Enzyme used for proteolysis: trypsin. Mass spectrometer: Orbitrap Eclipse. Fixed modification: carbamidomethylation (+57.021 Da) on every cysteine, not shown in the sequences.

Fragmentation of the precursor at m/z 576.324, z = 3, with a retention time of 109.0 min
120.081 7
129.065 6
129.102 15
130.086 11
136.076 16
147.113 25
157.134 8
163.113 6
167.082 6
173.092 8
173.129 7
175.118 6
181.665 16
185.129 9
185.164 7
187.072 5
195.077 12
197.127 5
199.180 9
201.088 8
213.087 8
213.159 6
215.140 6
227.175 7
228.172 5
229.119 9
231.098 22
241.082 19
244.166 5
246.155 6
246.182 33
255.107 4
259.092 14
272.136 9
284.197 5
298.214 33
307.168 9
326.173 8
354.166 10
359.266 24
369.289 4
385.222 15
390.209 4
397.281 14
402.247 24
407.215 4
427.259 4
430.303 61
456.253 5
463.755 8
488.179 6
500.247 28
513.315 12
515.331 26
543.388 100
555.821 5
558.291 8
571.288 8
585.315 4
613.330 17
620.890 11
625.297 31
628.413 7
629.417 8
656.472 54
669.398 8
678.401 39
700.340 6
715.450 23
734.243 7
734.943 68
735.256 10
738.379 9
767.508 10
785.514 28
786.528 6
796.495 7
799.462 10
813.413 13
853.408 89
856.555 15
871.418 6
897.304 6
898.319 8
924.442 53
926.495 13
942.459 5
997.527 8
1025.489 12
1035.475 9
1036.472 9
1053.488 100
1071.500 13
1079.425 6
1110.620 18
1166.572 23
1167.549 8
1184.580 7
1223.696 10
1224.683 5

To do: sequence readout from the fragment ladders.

Given a precursor m/z of 576.324 and a charge of 3+, the neutral mass equals 1725.950 Da.

y fragments, read from the C-terminus, starting with one water and one proton (19.018):
y1 147.113: +128.095 = K
y2 246.182: +99.069 = V
y3 359.266: +113.084 = L/I
y4 430.303: +71.037 = A
y5 543.388: +113.085 = L/I
y6 656.472: +113.084 = L/I
y7 785.514: +129.042 = E
y8 856.555: +71.041 = A
Last y ion to whole peptide (MH+): 870.40 = an unread stretch

b series, N-terminal end first, starting from the mass of a proton (1.007):
b2 259.092: +258.085 = maybe E + E
b(n) 871.418: +612.326 = an unread stretch
b(n) 942.459: +71.041 = A
b(n) 1071.500: +129.041 = E
b(n) 1184.580: +113.080 = L/I

Combined: {258.085}{612.326}AELLALVK. These steps give only the mass of each gap. Any L could be I.

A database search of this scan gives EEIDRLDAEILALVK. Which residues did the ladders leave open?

- EE: calculated 258.085, observed 258.085
- IDRLD: calculated 612.323, observed 612.326
The whole peptide comes to 1725.951 Da, against 1725.950 measured.

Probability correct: 99%
Annotation: 147.113 y1 +K | 246.182 y2 +V | 359.266 y3 +L | 430.303 y4 +A | 543.388 y5 +L | 656.472 y6 +I | 785.514 y7 +E | 856.555 y8 +A | 620.890 y11 2+ +RLD | 678.401 y12 2+ +D | 734.943 y13 2+ +I | 799.462 y14 2+ +E | 259.092 b2 +EE | 871.418 b7 | 942.459 b8 +A | 1071.500 b9 +E | 1184.580 b10 +I | 129.102 y1-H2O | 130.086 y1-NH3 | 228.172 y2-H2O | 767.508 y7-H2O | 669.398 y12-H2O 2+ | 241.082 b2-H2O | 354.166 b3-H2O | 625.297 b5-H2O | 738.379 b6-H2O | 853.408 b7-H2O | 924.442 b8-H2O | 1053.488 b9-H2O | 1166.572 b10-H2O | 1167.549 b10-NH3 | 231.098 a2 | 157.134 int LA-CO | 173.092 int AE-CO | 185.129 int LA | 185.164 int LV-CO | 187.072 int DA | 199.180 int IL-CO | 201.088 int AE | 213.159 int LV | 227.175 int IL | 229.119 int ID | 272.136 int DR | 284.197 int ALV | 298.214 int ILA | 385.222 int IDR | 397.281 int LALV | 427.259 int AEIL | 500.247 int DRLD
Probably mixed in: MPCTEDYLSLILNR, 3+, precursor 575.62. Ions: 175.118 y1 | 402.247 y3 | 515.331 y4 | 628.413 y5 | 715.450 y6